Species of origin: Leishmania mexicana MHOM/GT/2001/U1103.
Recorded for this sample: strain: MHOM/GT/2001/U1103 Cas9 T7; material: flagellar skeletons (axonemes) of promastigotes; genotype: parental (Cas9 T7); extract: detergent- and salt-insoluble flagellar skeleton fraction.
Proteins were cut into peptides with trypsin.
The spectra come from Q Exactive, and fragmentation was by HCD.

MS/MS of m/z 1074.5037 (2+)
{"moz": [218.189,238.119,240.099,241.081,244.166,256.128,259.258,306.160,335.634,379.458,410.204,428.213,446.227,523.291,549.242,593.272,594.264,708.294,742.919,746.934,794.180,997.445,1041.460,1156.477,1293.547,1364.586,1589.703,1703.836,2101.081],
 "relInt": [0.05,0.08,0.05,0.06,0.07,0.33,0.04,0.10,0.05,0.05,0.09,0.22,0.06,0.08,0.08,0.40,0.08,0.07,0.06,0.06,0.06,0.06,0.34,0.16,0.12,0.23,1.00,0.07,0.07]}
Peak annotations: 256.128: b_3-18, 306.160: y_2, 428.213: b_5-18, 446.227: b_5, 549.242: internal PQAHD, 593.272: y_5, 708.294: y_6, 1041.460: y_9, 1156.477: y_10, 1293.547: y_11, 1364.586: y_12, 1589.703: y_14
Call: ATTATLPQAHDFSVDSAEMR
P(correct): 0.90
Modifications: none
Elemental formula: C90H142N26O33S
Matched intensity: 74%
Bonds covered: 9 of 19
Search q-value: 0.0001
Taxon: Leishmania mexicana